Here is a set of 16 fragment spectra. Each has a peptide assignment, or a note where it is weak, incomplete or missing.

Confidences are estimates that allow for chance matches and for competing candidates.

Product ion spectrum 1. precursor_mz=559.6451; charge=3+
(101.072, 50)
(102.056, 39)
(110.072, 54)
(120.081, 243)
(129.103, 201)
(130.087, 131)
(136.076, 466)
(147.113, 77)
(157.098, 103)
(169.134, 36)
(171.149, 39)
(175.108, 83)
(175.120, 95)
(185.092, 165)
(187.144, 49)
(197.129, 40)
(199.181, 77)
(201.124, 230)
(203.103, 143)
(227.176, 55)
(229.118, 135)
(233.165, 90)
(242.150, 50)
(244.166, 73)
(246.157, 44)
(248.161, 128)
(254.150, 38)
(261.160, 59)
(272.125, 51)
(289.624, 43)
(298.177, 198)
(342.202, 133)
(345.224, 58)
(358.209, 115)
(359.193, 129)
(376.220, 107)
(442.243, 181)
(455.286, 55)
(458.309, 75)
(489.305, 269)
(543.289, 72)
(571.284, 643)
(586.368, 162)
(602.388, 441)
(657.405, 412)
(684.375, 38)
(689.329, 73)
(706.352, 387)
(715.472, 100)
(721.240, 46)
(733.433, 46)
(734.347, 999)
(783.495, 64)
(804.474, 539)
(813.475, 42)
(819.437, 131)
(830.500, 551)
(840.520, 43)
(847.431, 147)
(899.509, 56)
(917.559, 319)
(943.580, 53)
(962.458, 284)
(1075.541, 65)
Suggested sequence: GRIDEYLN[Deamidated]LLLQTK [secure]
Mods: deamidation on N8
Protein: Variant surface glycoprotein MITAT 1.2 (P26332)
Protein's organism: Trypanosoma brucei
Assigned peaks: 734.347: b6, 571.284: b5, 830.500: y7, 136.076: immonium Y, 602.388: y5, 706.352: a6, 962.458: b8, 489.305: y4, 201.124: ID-CO internal, 129.103: y1-H2O, 442.243: b4, 847.431: b7, 229.118: ID internal, 342.202: LN[Deamidated]L internal, 819.437: a7, 130.087: y1-NH3, 359.193: y3-NH3, 248.161: y2, 358.209: y3-H2O, 376.220: y3, 715.472: y6, 199.181: LL-CO internal, 147.113: y1, 543.289: a5, 1075.541: b9, 227.176: LL internal, 455.286: LN[Deamidated]LL internal, 943.580: y8, 101.072: immonium Q, 242.150: LQ internal, 813.475: y7-NH3, 102.056: immonium E

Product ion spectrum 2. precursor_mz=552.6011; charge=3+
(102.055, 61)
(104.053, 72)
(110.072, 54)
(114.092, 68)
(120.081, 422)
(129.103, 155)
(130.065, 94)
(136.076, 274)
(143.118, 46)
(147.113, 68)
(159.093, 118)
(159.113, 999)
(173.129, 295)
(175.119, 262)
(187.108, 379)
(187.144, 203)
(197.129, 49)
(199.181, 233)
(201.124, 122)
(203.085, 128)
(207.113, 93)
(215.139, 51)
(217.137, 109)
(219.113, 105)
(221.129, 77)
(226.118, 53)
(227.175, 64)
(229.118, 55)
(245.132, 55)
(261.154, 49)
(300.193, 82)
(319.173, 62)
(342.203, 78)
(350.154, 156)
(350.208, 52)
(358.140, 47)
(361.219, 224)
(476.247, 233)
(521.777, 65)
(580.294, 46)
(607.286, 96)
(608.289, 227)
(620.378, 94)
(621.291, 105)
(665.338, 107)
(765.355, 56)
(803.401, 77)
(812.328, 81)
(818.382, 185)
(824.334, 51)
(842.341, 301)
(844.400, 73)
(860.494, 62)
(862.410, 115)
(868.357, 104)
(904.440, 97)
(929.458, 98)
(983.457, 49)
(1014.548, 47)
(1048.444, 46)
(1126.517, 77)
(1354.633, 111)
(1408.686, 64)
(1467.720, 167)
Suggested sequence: SVLIDLEPGTMDSVR plus an aluminium ion in place of three protons (+23.958 Da), site not determined [probable]
Protein: Tubulin beta chain (TB927.1.2330, Q4GYY6)
Protein's organism: Trypanosoma brucei
Assigned peaks: 159.113: a2, 187.108: b2, 175.119: y1, 476.247: y4, 361.219: y3, 862.410: y8, 607.286: y5, 300.193: b3, 844.400: y8-H2O, 104.053: immonium M, 102.055: immonium E, 765.355: y7

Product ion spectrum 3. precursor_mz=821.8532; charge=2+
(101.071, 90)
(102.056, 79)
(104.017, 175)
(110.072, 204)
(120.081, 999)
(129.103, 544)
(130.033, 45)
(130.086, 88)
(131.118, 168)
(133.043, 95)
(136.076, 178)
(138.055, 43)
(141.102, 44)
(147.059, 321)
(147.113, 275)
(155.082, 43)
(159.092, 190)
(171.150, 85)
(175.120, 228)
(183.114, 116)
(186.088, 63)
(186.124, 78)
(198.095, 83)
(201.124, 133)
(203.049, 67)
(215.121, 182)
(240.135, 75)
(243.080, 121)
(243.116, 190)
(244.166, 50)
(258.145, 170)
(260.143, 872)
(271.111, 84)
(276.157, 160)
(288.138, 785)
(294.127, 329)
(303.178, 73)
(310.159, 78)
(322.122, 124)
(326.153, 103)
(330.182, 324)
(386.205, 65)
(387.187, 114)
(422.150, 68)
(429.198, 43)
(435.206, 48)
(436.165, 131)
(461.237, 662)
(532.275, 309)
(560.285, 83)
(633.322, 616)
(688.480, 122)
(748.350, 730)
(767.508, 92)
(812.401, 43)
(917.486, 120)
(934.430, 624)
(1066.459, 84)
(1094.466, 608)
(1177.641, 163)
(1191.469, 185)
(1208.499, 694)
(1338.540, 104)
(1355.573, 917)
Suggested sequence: IC[Propionamide]FNC[Carbamidomethyl]WDTAGQEK [favoured]
Assigned peaks: 120.081: immonium F, 1355.573: y11, 260.143: a2, 288.138: b2, 748.350: y7, 1208.499: y10, 461.237: y4, 934.430: y8, 633.322: y6, 1094.466: y9, 129.103: y1-H2O, 294.127: C[Propionamide]F-CO internal, 532.275: y5, 147.113: y1, 159.092: immonium W, 1191.469: y10-NH3, 258.145: y2-H2O, 276.157: y2, 436.165: C[Propionamide]FN internal, 322.122: C[Propionamide]F internal, 387.187: y3-NH3, 1338.540: y11-NH3, 133.043: immonium C(cam), 101.071: immonium Q, 130.086: y1-NH3, 102.056: immonium E, 422.150: FNC[Carbamidomethyl] internal, 386.205: y3-H2O, 186.088: GQ internal, 435.206: b3

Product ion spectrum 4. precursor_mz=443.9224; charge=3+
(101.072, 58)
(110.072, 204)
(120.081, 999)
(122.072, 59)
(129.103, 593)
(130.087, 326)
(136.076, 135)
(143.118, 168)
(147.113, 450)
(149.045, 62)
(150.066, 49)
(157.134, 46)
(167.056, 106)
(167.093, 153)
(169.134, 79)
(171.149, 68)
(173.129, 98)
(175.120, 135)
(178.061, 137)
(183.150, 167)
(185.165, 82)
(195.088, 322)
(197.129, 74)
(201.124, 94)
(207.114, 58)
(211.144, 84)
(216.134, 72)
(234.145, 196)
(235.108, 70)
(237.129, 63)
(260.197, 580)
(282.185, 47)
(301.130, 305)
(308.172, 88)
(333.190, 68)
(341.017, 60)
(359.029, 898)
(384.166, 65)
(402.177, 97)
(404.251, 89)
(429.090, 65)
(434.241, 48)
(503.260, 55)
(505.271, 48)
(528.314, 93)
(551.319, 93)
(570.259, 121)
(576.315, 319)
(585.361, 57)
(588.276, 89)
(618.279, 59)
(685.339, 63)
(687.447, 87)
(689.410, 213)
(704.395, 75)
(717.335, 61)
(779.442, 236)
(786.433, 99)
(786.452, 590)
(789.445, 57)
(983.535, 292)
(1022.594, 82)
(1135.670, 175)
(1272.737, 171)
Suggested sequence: GHIK[Methyl]LTDFGLSK [uncertain] / GHIKLTD[Methyl]FGLSK [outside chance]
The site of the modification is ambiguous.
Protein: non-specific serine/threonine protein kinase (Tb07.10C21.210, Q582J2)
Protein's organism: Trypanosoma brucei
Assigned peaks (top candidate): 120.081: immonium F, 129.103: y1-H2O, 147.113: y1, 130.087: y1-NH3, 195.088: b2, 983.535: b9, 779.442: b7, 110.072: immonium H, 234.145: y2, 1135.670: y10, 1272.737: y11, 167.093: a2, 551.319: y5, 404.251: y4, 308.172: b3, 1022.594: y9, 216.134: y2-H2O, 282.185: b5++

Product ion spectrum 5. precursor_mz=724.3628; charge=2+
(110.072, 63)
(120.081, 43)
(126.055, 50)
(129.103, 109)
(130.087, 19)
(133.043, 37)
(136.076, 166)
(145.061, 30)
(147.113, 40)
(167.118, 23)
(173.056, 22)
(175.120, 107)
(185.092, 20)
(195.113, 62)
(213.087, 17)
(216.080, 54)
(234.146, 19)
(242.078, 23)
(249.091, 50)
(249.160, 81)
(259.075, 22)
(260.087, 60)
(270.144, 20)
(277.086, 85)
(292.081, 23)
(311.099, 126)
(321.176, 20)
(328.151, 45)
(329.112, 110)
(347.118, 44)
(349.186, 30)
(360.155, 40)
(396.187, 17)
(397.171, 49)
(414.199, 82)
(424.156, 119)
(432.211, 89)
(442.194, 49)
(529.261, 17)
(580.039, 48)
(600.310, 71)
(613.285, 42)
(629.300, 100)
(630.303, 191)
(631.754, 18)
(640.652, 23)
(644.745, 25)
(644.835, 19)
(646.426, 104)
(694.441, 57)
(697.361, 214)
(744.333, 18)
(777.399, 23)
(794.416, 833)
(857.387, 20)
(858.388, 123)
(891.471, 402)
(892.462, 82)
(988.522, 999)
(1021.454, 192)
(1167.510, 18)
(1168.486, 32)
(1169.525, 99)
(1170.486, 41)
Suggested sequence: N[Deamidated]GSSLPPPPPQNNK [secure]
Mods: deamidation on N1
Protein: Activator of Hsp90 ATPase AHSA1-like N-terminal domain-containing protein (Tb10.61.3210, Q388M8)
Protein's organism: Trypanosoma brucei
Assigned peaks: 988.522: y9, 794.416: y7, 891.471: y8, 697.361: y6, 329.112: b4-H2O, 129.103: y1-H2O, 600.310: y5, 195.113: PP internal, 260.087: b3, 442.194: b5-H2O, 347.118: b4, 147.113: y1, 145.061: a2, 242.078: b3-H2O, 167.118: PP-CO internal, 173.056: b2, 130.087: y1-NH3

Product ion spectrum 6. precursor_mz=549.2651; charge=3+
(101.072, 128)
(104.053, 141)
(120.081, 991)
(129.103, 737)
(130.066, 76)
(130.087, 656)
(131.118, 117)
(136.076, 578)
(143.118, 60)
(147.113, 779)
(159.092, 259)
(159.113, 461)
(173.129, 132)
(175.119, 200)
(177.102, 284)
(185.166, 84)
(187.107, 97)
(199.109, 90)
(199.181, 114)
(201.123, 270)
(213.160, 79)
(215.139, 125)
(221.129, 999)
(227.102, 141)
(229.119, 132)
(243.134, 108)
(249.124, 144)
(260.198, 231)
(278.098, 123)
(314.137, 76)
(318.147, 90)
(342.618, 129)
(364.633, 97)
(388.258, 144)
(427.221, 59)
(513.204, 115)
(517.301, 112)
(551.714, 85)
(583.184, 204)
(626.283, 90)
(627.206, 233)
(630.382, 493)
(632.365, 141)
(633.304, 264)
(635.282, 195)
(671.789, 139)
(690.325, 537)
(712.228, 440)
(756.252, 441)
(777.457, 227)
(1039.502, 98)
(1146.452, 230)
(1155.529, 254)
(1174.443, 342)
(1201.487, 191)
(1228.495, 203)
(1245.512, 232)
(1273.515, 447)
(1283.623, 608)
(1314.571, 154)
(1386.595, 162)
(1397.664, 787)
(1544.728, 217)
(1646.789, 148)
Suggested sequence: TFNPEEISSMVLLK and a calcium ion in place of two protons (+37.947 Da), position not fixed by the fragments [probable]
Protein: Heat shock 70 kDa protein 4 (P11145)
Protein's organism: Trypanosoma brucei
Assigned peaks: 221.129: a2, 120.081: immonium F, 1397.664: y12, 147.113: y1, 129.103: y1-H2O, 130.087: y1-NH3, 1283.623: y11, 690.325: y12-H2O++, 1273.515: b11, 756.252: b6, 1174.443: b10, 201.123: IS internal, 633.304: y11-H2O++, 627.206: b5, 1245.512: a11, 260.198: y2, 1146.452: a10, 777.457: y7, 1544.728: y13, 1386.595: b12, 249.124: b2, 104.053: immonium M, 173.129: IS-CO internal, 215.139: EI-CO internal, 243.134: EI internal, 318.147: SMV internal, 185.166: VL-CO internal, 213.160: VL internal

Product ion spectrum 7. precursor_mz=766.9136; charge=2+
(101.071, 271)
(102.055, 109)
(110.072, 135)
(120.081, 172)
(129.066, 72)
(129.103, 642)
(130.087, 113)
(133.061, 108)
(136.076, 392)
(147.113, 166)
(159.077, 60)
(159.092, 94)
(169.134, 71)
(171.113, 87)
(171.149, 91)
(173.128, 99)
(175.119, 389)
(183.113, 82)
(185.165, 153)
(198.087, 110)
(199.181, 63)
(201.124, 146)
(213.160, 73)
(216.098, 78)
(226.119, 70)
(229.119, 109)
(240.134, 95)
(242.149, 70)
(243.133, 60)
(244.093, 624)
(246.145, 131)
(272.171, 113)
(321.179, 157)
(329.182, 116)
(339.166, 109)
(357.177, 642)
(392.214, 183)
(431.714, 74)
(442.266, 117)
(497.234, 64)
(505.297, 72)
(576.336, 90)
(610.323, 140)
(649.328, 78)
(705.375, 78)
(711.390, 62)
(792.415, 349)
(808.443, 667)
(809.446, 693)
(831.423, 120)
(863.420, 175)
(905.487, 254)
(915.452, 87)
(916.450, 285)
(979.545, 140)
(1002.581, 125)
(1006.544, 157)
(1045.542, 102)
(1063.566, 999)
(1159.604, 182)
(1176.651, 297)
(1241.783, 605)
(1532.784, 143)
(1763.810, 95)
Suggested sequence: IN[Deamidated]QIGTISEAIASSK [secure]
Mods: deamidation on N2
Protein: phosphopyruvate hydratase (Tb10.70.4740, Q38BV6)
Protein's organism: Trypanosoma brucei
Assigned peaks: 1063.566: y11, 129.103: y1-H2O, 357.177: b3, 792.415: y8, 1176.651: y12, 101.071: immonium Q, 905.487: y9, 392.214: y4, 147.113: y1, 1006.544: y10, 321.179: y3, 201.124: a2, 610.323: b6-H2O, 329.182: a3, 130.087: y1-NH3, 102.055: immonium E, 339.166: b3-H2O, 229.119: b2, 1045.542: y11-H2O, 576.336: y6, 705.375: y7, 505.297: y5

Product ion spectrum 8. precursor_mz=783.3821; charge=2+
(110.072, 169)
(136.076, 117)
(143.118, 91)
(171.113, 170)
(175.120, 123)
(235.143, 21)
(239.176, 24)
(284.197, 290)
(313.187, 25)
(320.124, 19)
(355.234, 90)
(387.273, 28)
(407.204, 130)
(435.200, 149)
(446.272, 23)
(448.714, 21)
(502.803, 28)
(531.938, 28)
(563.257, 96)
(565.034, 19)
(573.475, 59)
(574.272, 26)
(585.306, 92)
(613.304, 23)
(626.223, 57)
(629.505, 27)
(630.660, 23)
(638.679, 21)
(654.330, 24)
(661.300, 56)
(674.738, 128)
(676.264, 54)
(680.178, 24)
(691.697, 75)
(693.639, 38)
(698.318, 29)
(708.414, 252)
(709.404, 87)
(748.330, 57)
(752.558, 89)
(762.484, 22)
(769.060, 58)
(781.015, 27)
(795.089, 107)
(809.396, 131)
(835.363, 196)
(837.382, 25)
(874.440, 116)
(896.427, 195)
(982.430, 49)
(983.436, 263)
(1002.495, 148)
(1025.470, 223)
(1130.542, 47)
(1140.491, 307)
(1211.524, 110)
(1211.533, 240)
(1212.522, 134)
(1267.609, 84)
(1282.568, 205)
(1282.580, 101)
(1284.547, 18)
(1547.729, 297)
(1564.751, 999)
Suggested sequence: GLLAADESTGSC[Propionamide]SKR [favoured]
Assigned peaks: 1140.491: y10, 284.197: b3, 1211.533: y11, 1025.470: y9, 1282.568: y12, 896.427: y8, 171.113: b2, 809.396: y7, 175.120: y1, 143.118: a2, 355.234: b4, 448.714: y8++

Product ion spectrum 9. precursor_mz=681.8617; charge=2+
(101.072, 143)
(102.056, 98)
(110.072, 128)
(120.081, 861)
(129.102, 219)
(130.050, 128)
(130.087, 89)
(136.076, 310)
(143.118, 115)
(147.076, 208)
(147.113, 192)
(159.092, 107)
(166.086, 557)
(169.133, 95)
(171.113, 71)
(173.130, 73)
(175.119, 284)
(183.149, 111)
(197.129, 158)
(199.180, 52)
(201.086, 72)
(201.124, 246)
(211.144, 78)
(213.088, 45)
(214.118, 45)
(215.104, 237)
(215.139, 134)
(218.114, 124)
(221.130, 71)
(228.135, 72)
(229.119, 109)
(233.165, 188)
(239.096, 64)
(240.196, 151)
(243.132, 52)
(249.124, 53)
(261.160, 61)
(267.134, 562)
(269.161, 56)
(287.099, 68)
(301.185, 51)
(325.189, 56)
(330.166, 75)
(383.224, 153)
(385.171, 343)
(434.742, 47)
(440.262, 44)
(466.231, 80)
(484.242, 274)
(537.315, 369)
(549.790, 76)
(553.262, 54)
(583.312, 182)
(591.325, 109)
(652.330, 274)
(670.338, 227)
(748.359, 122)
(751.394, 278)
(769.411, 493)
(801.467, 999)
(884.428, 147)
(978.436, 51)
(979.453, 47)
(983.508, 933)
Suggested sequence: VPTADVSVVDLTF [secure]
Mods: none
Assigned peaks: 983.508: b10, 120.081: immonium F, 267.134: y2, 166.086: y1, 769.411: b8, 385.171: PTAD internal, 751.394: b8-H2O, 484.242: b5, 652.330: b7-H2O, 201.124: DL-CO internal, 215.104: DV internal, 670.338: b7, 583.312: b6, 197.129: b2, 215.139: LT internal, 229.119: DL internal, 169.133: a2, 466.231: b5-H2O, 330.166: DLT internal, 249.124: y2-H2O

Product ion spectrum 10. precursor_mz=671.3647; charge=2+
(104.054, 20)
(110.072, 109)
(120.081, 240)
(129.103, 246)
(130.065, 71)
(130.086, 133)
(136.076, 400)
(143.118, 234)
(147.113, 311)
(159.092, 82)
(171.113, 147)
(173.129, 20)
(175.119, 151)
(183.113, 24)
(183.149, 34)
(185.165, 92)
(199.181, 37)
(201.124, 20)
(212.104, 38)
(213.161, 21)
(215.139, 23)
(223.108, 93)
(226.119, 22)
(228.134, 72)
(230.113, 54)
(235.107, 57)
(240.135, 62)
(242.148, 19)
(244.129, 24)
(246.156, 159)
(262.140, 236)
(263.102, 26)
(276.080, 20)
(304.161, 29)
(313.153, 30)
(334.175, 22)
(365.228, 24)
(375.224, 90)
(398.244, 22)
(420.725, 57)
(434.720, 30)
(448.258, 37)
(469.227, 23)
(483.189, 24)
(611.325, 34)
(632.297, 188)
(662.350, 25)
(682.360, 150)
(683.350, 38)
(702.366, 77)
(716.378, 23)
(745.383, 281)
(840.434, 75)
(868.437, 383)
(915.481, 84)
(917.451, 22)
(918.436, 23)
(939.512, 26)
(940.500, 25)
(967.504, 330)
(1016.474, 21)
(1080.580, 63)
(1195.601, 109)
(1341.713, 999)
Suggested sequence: ASFK[Methyl]YAWVLDK [probable]
Mods: methylation on K4
Protein: Elongation factor 1-alpha 1 (TEF1, P86934)
Protein's organism: Trypanosoma brucei
Assigned peaks: 1341.713: p, 136.076: immonium Y, 868.437: b7, 967.504: b8, 147.113: y1, 129.103: y1-H2O, 120.081: immonium F, 262.140: y2, 682.360: b6, 130.086: y1-NH3, 1195.601: b10, 185.165: VL-CO internal, 375.224: y3, 159.092: immonium W, 1080.580: b9, 235.107: SF internal, 448.258: b4, 611.325: b5, 434.720: b7++, 939.512: a8, 662.350: p-H2O++, 244.129: y2-H2O, 213.161: VL internal

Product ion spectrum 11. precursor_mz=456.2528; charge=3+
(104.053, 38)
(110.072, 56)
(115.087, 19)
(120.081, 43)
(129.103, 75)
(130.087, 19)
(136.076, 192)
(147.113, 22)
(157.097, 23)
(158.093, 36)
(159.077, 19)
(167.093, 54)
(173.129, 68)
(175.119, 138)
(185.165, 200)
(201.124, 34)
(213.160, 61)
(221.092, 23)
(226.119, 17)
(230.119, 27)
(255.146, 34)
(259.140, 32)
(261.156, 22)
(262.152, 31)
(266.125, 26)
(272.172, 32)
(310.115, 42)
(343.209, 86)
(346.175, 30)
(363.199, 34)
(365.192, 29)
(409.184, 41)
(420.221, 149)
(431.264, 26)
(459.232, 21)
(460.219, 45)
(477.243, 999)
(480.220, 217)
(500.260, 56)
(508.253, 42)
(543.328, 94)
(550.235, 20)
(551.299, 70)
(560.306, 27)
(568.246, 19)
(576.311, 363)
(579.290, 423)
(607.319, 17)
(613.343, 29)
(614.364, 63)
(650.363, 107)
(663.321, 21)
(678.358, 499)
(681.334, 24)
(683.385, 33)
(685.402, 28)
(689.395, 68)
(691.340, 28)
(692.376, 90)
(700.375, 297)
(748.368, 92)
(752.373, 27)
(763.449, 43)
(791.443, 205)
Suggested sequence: AVH[Carbamidomethyl]DVVLVGGSTR [uncertain] / [Carbamidomethyl]-AVHDVVLVGGSTR [outside chance]
The site of the modification is ambiguous.
Assigned peaks (top candidate): 477.243: y5, 678.358: b6, 579.290: b5, 576.311: y6, 480.220: b4, 791.443: b7, 185.165: VL-CO internal, 420.221: y4, 175.119: y1, 650.363: a6, 129.103: VG-CO internal, 551.299: a5, 689.395: y7, 213.160: VL internal, 110.072: immonium H, 460.219: y5-NH3, 763.449: a7, 310.115: H[Carbamidomethyl]D internal, 508.253: VH[Carbamidomethyl]DV internal, 409.184: VH[Carbamidomethyl]D internal, 158.093: y1-NH3, 363.199: y3, 259.140: y2-NH3, 346.175: y3-NH3, 365.192: b3, 230.119: y5-H2O++, 157.097: VG internal, 459.232: y5-H2O

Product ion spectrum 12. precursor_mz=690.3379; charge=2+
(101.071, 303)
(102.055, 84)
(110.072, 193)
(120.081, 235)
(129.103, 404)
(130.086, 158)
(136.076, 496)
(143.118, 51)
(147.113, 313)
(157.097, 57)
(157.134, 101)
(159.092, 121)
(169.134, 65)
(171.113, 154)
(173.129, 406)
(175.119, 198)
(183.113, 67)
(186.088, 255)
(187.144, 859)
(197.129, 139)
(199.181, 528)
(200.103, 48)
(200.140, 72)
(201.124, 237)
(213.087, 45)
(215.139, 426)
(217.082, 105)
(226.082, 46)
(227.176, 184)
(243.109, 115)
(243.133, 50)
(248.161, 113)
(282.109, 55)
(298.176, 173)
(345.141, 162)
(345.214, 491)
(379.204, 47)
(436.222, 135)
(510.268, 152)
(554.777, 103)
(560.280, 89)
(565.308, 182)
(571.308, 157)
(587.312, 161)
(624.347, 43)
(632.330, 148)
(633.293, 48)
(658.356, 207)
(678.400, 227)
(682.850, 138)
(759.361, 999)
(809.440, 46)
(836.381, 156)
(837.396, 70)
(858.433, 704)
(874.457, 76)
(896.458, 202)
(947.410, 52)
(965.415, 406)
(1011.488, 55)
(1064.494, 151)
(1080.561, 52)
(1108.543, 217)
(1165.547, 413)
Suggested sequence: TLTVEDS[Formyl]GIGMTK [probable]
Mods: formylation on S7
Protein: Heat shock protein 83 (HSP83, P12861)
Protein's organism: Trypanosoma brucei
Assigned peaks: 187.144: a2, 215.139: b2, 1165.547: y11, 965.415: y9, 129.103: y1-H2O, 147.113: y1, 298.176: b3-H2O, 130.086: y1-NH3, 836.381: y8, 1064.494: y10, 197.129: b2-H2O, 436.222: y4, 248.161: y2, 102.055: immonium E, 947.410: y9-H2O, 379.204: y3

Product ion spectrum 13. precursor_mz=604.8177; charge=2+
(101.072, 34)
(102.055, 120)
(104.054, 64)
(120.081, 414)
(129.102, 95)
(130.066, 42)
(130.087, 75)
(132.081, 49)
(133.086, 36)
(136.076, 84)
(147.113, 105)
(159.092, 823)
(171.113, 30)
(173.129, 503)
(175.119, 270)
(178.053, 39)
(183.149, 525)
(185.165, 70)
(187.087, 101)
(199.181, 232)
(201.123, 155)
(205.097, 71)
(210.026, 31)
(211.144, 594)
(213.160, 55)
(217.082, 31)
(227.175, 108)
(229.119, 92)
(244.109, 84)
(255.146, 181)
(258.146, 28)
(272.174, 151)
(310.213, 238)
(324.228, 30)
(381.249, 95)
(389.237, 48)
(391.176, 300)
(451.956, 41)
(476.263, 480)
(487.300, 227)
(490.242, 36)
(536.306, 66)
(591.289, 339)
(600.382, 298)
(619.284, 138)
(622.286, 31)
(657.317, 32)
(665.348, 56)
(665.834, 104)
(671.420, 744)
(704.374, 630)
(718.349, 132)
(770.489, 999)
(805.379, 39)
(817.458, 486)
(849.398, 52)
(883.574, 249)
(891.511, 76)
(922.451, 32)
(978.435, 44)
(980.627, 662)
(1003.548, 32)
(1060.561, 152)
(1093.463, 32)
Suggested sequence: FGWLLDGFPR as its M+1 isotope [secure]
Mods: none
Protein: Adenylate kinase, putative (Tb10.70.7330, Q38CF7)
Protein's organism: Trypanosoma brucei
Assigned peaks: 159.092: immonium W, 704.374: y6, 817.458: y7, 476.263: y4, 120.081: immonium F, 591.289: y5, 391.176: b3, 175.119: y1, 255.146: y2-NH3, 1060.561: y9, 272.174: y2, 187.087: b2-H2O, 205.097: b2

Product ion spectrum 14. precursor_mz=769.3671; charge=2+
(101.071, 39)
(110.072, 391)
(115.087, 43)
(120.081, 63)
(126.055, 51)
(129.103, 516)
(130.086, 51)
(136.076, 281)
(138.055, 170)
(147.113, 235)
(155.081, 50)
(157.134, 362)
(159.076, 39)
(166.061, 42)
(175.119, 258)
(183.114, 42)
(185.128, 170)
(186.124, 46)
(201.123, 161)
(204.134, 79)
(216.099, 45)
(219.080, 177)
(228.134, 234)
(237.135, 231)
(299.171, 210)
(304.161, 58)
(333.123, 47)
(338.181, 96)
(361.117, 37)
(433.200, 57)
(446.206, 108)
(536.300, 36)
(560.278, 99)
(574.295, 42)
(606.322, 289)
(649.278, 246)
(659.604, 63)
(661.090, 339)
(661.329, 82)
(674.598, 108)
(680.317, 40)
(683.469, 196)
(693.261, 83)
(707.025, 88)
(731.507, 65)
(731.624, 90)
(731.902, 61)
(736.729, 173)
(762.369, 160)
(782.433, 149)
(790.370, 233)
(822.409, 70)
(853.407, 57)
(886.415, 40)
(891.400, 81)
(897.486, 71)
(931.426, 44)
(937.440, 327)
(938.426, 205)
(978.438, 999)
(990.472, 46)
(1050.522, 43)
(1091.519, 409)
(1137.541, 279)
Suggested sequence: INAM[Oxidation]ISELSEEER as its M+1 isotope [secure]
Mods: oxidation on M4
Protein: Uncharacterized protein (TB927.1.2750, Q4GYU7)
Protein's organism: Trypanosoma brucei
Assigned peaks: 978.438: y8, 1091.519: y9, 175.119: y1, 649.278: y5, 228.134: b2, 299.171: b3, 762.369: y6, 446.206: b4, 891.400: y7, 304.161: y2, 433.200: y3, 333.123: NAM[Oxidation] internal

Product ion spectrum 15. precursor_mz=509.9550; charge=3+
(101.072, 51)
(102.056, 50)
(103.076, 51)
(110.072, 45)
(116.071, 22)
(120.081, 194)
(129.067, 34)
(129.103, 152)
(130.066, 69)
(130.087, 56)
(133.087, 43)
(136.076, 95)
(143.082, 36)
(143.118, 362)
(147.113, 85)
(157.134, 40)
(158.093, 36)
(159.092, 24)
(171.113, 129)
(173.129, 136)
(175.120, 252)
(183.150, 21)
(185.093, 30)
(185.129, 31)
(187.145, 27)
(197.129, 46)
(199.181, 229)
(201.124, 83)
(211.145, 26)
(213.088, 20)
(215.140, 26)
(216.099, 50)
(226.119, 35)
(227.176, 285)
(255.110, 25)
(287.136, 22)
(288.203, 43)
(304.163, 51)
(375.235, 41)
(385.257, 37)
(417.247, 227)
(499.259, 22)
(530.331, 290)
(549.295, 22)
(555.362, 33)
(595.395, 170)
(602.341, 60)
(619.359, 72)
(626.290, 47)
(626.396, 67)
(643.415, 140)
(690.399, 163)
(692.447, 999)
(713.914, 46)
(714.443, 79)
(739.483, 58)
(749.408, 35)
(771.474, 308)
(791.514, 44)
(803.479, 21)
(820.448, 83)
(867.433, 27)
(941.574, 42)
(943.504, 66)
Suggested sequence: AVGGGTGSGLGALLLER [secure]
Mods: none
Protein: Tubulin alpha chain (TB927.1.2340, Q4GYY5)
Protein's organism: Trypanosoma brucei
Assigned peaks: 143.118: a2, 771.474: y7, 530.331: y4, 175.120: y1, 417.247: y3, 643.415: y5, 171.113: b2, 304.163: y2, 216.099: GGT internal, 102.056: immonium E, 626.290: b9-H2O, 941.574: y9, 158.093: y1-NH3, 867.433: b12-H2O, 287.136: y2-NH3

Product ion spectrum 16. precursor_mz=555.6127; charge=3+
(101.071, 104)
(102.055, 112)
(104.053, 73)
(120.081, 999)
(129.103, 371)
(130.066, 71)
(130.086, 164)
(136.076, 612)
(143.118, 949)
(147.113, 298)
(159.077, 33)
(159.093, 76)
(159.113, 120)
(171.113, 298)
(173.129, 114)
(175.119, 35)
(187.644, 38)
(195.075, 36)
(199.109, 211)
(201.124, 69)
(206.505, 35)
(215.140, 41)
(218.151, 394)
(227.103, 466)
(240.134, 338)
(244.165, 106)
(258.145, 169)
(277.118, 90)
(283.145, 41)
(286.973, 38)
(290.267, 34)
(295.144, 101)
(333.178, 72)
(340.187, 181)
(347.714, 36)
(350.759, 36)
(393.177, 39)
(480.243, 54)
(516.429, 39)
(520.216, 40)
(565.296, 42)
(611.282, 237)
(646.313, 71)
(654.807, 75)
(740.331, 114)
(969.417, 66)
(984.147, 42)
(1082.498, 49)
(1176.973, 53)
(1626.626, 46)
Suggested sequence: GLSVPELTQQ[Deamidated]MFDAK [probable]
Mods: deamidation on Q10
Protein: Tubulin beta chain (TB927.1.2330, Q4GYY6)
Protein's organism: Trypanosoma brucei
Assigned peaks: 120.081: immonium F, 143.118: a2, 227.103: PE internal, 218.151: y2, 129.103: y1-H2O, 240.134: b3-H2O, 171.113: b2, 147.113: y1, 611.282: y5, 199.109: PE-CO internal, 340.187: PEL internal, 258.145: b3, 130.086: y1-NH3, 740.331: y6, 102.055: immonium E, 101.071: immonium Q, 654.807: y11++, 104.053: immonium M, 333.178: y3, 201.124: y2-NH3, 969.417: y8, 480.243: y4, 1082.498: y9, 565.296: b6-H2O, 215.140: LT internal

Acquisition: This one is from Trypanosoma brucei. The protease used was trypsin. These spectra were measured on Q Exactive. Note that fragments of known charge are reported as if singly charged.